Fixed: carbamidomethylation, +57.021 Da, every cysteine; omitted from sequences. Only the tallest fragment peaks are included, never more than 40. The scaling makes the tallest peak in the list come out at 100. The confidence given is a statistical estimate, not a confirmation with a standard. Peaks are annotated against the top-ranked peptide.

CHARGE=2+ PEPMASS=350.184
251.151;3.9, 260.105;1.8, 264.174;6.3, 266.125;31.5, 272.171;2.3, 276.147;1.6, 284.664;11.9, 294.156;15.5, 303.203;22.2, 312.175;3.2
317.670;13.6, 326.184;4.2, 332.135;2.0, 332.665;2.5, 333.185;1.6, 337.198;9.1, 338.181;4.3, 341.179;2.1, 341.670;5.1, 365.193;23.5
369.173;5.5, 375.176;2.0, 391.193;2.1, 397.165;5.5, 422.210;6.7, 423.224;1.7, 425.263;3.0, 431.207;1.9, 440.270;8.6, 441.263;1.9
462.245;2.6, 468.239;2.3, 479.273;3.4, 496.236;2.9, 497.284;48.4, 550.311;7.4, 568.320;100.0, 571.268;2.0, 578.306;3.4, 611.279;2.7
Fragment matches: 303.203 y3; 497.284 y5; 568.320 y6; 284.664 y6^2+; 260.105 b3; 397.165 b4; 496.236 b5; 276.147 y6-NH3^2+; 369.173 a4; 468.239 a5; 341.179 precursor-H2O^2+; 341.670 precursor-NH3^2+; 266.125 int AGH; 294.156 int GHV; 365.193 int AGHV
Proposed sequence: MAGHVGK
How sure: high, 95%
Modified residues: none | Chemical formula: C29H50N10O8S | Monoisotopic mass: 698.3534 Da | Intensity explained: 73% | Cleavages seen: 5 of 6 | Organism: Myxococcus xanthus | Precursor neutral mass: 698.353 Da | Peptide ends: one end was not made by the enzyme | Order not fixed by the main ion series: G6-K7

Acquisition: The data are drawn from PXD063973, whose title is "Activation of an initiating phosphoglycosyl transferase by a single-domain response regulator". In terms of species, the sample is from Myxococcus xanthus DK 1622. Sample conditions: strain: DK1622 background; material: cells. Proteolysis was carried out with trypsin. Acquisition: HCD on Orbitrap Exploris 480.